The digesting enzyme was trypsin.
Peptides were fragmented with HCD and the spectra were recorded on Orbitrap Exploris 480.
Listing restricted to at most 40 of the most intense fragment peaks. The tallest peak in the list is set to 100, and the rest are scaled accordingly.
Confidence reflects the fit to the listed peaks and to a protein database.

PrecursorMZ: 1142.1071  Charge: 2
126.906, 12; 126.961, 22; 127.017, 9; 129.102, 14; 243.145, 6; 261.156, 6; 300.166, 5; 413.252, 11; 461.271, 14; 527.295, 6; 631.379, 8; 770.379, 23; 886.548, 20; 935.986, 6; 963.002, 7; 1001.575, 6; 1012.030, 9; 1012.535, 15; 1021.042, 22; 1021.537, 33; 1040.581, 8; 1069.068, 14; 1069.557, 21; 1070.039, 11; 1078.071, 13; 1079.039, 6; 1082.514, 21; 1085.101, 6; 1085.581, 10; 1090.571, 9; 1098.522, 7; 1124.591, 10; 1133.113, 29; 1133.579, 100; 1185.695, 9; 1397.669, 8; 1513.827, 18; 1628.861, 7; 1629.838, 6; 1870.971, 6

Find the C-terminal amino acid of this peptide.
Lysine, i.e. K.

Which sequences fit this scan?
NKGINGADAQEALDRVGITVNK [0.99]

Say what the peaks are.
129.102 (y1-H2O), 243.145 (b2), 261.156 (y2), 300.166 (b3), 413.252 (b4), 461.271 (y4), 527.295 (b5), 631.379 (y6), 770.379 (b8), 886.548 (y8), 935.986 (y18++), 1001.575 (y9), 1012.030 (b20++), 1012.535 (y20-NH3++), 1021.042 (y20++), 1021.537 (y20++ isotope), 1098.522 (b11), 1133.113 (p-H2O++), 1185.695 (y11), 1397.669 (b14), 1513.827 (y14), 1628.861 (y15), 1870.971 (y18)

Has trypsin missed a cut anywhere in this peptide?
2 in total, after K2 and R15.

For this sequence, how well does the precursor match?
We calculate m/z 1142.1062, so the error is +0.8 ppm.

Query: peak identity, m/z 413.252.
At m/z 413.252 the ion is b4, which denotes the first 4 residues (NKGI), charge 1+.

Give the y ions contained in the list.
y2, y4, y6, y8, y9, y11, y14, y15, y18 and y20.